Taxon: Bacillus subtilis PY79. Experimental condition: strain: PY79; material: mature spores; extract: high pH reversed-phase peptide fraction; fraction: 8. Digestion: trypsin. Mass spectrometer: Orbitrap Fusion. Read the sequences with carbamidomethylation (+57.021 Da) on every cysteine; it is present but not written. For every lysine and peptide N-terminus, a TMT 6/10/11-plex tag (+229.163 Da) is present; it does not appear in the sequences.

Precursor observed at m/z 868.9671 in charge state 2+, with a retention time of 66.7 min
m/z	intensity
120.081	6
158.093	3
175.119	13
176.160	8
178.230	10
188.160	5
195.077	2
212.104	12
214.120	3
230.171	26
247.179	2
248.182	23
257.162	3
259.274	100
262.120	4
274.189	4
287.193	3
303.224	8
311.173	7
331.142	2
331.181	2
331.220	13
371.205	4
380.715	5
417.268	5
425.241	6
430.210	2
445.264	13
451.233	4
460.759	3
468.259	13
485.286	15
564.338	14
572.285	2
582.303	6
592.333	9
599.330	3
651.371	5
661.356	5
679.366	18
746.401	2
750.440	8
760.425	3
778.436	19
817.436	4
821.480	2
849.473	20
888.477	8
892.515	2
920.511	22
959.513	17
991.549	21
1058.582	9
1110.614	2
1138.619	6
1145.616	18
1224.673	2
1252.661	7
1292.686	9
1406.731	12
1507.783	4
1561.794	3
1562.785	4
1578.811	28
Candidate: TNFSVAAAFNPNVR
Reliability: 0.99
PTMs: only the fixed ones; Precursor mass error: -0.7 ppm; Intensity explained: 65%; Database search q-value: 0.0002; From protein: Bifunctional homocysteine S-methyltransferase/5,10-methylenetetrahydrofolate reductase (yitJ, O06745); Protein positions: 457-470; Species: Bacillus subtilis; Neutral mass: 1735.920 Da
Ions assigned:
imm(F) 120.08
y1-NH3 158.09
y1 175.12
internal NP 212.10
internal NV 214.12
intact tag 230.17
y2-NH3 257.16
internal NF 262.12
y2 274.19
a1 303.22
internal PNV 311.17
b1 331.22
y3-NH3 371.21
a2 417.27
internal AFNP 430.21
b2 445.26
y4-NH3 468.26
y4 485.29
a3 564.34
y5-NH3 582.30
b3 592.33
y5 599.33
a4 651.37
b4-H2O 661.36
b4 679.37
y6 746.40
a5 750.44
b5-H2O 760.43
b5 778.44
y7 817.44
a6 821.48
b6 849.47
y8 888.48
a7 892.52
b7 920.51
y9 959.51
b8 991.55
y10 1058.58
b9 1138.62
y11 1145.62
a10 1224.67
b10 1252.66
y12 1292.69
y13 1406.73